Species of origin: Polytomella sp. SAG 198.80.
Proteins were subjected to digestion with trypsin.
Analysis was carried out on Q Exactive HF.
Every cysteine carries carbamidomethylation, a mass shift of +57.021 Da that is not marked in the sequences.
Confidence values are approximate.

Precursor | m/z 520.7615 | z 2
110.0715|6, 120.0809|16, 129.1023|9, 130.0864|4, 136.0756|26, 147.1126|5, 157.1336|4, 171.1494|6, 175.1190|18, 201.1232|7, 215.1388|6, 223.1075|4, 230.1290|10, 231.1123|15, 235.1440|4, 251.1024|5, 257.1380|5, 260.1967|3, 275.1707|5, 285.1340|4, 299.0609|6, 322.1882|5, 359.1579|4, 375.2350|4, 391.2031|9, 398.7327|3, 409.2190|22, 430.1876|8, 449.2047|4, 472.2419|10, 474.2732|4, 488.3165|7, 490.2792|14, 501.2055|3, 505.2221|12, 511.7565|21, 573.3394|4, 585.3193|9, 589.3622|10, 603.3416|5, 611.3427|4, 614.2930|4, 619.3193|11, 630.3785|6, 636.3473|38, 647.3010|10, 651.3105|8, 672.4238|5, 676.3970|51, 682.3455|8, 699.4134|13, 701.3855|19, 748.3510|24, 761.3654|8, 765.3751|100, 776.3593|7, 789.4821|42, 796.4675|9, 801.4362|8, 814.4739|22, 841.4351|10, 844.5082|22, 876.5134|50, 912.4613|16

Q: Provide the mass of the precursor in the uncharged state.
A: 1039.508 Da, found by subtracting 1.00728 from the m/z and multiplying the difference by 2.

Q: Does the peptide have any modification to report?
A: No modification to report.

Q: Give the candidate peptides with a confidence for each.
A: {"QFENLSFR": "near certain"}

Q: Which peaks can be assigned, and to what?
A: {"y1": 175.1190, "y2": 322.1882, "y3": 409.2190, "y5": 636.3473, "y7": 912.4613, "y5-NH3": 619.3193, "b4-H2O": 501.2055, "b5-H2O": 614.2930, "prec-H2O++": 511.7565, "imm(F)": 120.0809}

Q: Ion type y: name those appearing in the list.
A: y1, y2, y3, y5 and y7.